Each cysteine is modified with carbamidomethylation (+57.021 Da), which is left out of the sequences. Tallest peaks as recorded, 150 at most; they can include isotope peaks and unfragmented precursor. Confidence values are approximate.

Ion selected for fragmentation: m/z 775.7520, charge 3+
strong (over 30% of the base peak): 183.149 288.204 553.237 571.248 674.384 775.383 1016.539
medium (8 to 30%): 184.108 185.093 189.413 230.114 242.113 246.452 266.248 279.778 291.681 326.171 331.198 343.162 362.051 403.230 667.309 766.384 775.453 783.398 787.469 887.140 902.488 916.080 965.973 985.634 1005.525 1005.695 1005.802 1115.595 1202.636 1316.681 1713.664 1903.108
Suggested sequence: (fo)-NVNNTLVILNSVNDLSALDLR (fair)
Identified fragments:
m/z 242.113: b2
m/z 288.204: y2
m/z 343.162: int(NDL)
m/z 403.230: y3
m/z 553.237: b5-H2O
m/z 571.248: b5
m/z 667.309: b6-NH3
m/z 674.384: y6
m/z 783.398: b7
m/z 787.469: y7
m/z 902.488: y8
m/z 1016.539: y9
m/z 1202.636: y11
m/z 1316.681: y12

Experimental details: This one is from Saccharomyces cerevisiae. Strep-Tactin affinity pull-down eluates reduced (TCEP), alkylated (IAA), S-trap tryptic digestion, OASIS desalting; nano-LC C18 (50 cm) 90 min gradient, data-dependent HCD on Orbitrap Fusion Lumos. Proteolytic enzyme: trypsin. Spectra were acquired on Orbitrap Fusion Lumos. Processing: isotope clusters collapsed and converted to charge 1; other peaks left as measured.